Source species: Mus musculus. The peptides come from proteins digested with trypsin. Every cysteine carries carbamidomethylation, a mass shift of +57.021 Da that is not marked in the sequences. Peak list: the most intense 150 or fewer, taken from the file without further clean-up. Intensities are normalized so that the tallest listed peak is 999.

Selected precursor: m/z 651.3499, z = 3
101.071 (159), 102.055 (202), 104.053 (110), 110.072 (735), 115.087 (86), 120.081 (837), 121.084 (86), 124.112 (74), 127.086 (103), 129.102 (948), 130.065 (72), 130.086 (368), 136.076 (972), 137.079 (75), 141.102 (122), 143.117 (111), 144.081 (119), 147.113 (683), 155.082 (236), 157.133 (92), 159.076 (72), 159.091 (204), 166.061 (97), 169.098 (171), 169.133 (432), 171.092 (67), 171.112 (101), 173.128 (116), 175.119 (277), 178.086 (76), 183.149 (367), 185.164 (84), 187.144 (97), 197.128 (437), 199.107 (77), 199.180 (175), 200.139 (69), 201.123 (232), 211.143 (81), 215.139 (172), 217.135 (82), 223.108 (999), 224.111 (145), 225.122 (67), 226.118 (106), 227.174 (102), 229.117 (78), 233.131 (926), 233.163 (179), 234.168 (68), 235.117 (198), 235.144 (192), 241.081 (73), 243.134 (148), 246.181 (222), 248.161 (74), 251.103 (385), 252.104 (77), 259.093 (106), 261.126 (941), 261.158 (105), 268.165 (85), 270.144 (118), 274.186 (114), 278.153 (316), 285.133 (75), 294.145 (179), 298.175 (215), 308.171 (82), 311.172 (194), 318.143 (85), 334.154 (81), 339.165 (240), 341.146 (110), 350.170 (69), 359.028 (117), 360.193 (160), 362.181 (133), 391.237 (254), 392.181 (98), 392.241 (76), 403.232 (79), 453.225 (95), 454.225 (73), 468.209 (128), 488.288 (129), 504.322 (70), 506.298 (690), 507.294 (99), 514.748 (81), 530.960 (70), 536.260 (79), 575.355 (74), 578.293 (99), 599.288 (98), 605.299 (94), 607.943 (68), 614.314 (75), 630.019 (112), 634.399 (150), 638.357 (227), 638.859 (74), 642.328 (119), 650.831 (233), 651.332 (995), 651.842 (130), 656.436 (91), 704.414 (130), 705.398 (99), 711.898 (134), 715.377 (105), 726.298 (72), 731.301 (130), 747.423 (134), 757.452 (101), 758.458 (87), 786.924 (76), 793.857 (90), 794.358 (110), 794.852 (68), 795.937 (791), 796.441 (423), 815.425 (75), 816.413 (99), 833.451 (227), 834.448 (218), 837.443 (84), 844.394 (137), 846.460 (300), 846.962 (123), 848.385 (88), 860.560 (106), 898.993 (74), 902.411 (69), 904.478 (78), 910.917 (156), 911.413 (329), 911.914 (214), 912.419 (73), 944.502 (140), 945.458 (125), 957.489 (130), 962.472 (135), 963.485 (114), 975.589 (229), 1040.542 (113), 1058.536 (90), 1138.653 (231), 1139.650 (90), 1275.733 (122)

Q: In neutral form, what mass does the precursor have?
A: A neutral mass of 1951.028 Da follows from (m/z − 1.00728) × 3.

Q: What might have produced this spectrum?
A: {"M[Oxidation]LTPAFHYDILKPYVK": "99%"}

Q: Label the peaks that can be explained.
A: 104.05 is imm M; 110.07 is imm H; 120.08 is imm F; 121.08 is imm F iso1; 129.10 is y1-H2O+; 130.09 is y1-NH3+; 136.08 is imm Y; 137.08 is imm Y iso1; 141.10 is internal-PA-CO; 147.11 is y1+; 169.10 is internal-PA; 171.11 is internal-TP-CO; 187.14 is internal-LT-CO; 197.13 is b2-CH4SO+; 199.11 is internal-TP; 199.18 is internal-IL-CO; 201.12 is internal-DI-CO; 215.14 is internal-LT; 227.17 is internal-IL; 229.12 is internal-DI; 233.13 is a2+; 246.18 is y2+; 261.13 is b2+; 270.14 is internal-TPA; 285.13 is internal-FH; 298.18 is b3-CH4SO+; 360.19 is internal-PYV; 362.18 is b3+; 391.24 is y3-H2O+; 392.18 is internal-YDI; 392.24 is y3-H2O+ iso1; 453.23 is internal-PAFH; 488.29 is y8++; 506.30 is y4+; 530.96 is y13+++; 630.02 is p-CH4SO+++; 634.40 is y5+; 638.36 is y10++; 638.86 is y10++ iso1; 711.90 is y11++; 715.38 is b12-NH3++; 747.42 is y12++; 786.92 is y13-H2O++; 795.94 is y13++; 796.44 is y13++ iso1; 837.44 is y14-H2O++; 846.46 is y14++; 846.96 is y14++ iso1; 860.56 is y7+; 975.59 is y8+; 1138.65 is y9+; 1139.65 is y9+ iso1; 1275.73 is y10+